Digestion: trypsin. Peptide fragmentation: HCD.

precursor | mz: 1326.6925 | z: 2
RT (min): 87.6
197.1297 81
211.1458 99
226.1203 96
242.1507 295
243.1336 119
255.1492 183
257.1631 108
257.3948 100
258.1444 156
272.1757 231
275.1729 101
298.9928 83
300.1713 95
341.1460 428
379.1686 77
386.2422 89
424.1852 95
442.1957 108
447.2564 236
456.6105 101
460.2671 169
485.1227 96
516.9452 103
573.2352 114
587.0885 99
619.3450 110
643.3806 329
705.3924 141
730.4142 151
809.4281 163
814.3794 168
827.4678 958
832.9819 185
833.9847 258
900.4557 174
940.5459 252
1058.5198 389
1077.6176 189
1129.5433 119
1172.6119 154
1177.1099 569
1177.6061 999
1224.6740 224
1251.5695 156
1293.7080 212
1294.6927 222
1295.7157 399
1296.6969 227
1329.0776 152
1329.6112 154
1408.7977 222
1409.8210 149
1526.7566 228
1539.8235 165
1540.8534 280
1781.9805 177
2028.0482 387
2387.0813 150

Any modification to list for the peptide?
No, there is none to report.

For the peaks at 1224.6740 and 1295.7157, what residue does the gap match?
With a residue mass of 71.0371, alanine (A) matches the gap of 71.0417.

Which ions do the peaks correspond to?
226.1203 is internal PAG | 257.1631 is y(2)-H2O | 258.1444 is y(2)-NH3 | 272.1757 is a(2) | 275.1729 is y(2) | 300.1713 is b(2) | 341.1460 is internal PAGD | 442.1957 is internal PAGDT | 447.2564 is y(4) | 573.2352 is internal PAGDTM | 643.3806 is y(6) | 730.4142 is y(7) | 827.4678 is y(8) | 940.5459 is y(9) | 1077.6176 is y(10) | 1177.1099 is y(22)++ | 1177.6061 is y(22)++ 13C | 1224.6740 is y(11) | 1295.7157 is y(12) | 1408.7977 is y(13) | 1539.8235 is y(14)

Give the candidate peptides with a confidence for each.
- WLPAGDTMLQMIAFHLPSPVTAQK [very strong]